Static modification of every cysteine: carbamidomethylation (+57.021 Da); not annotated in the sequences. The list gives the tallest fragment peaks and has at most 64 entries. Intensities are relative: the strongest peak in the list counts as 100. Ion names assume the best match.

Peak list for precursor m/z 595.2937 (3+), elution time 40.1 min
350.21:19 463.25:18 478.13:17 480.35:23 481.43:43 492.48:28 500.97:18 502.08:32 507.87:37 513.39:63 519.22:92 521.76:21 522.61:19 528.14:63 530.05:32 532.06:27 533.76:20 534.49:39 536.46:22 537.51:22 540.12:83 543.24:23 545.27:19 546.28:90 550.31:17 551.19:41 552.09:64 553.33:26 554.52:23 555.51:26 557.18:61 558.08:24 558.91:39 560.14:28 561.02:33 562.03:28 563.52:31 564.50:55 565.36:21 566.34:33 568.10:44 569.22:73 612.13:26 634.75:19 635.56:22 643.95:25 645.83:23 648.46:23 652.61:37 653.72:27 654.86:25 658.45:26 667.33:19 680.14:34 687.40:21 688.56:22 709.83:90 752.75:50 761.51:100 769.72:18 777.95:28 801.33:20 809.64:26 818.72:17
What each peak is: 463.25 -> y4, 564.50 -> y5 +T, 652.61 -> y11^2+, 709.83 -> y12^2+ +N, 777.95 -> y13^2+ +H, 519.22 -> y13^3+, 557.18 -> y14^3+ +N, 565.36 -> y5 M+1
Hits: {"DNHNIHVYRATAKNM": "99%"}
Mods: none
Molecular formula: C75H118N26O23S
Calculated mass: 1782.8584 Da
Error: +0.5 ppm
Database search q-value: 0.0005
Protein: Acetyl-CoA carboxylase (cut6, P78820)
Position in protein: 1354-1368
Neutral mass: 1782.859 Da

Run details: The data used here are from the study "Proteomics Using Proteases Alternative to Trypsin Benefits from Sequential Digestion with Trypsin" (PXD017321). The material is from Schizosaccharomyces pombe OY26. Sample details: strain: oy26; material: whole cell lysate; extract: in-gel digest with AspN. Protease for the digest: Asp-N. The peptide ions were fragmented by CID; the mass spectrometer was LTQ Orbitrap Elite. Low-resolution MS/MS; allow 0.5 m/z on fragment masses.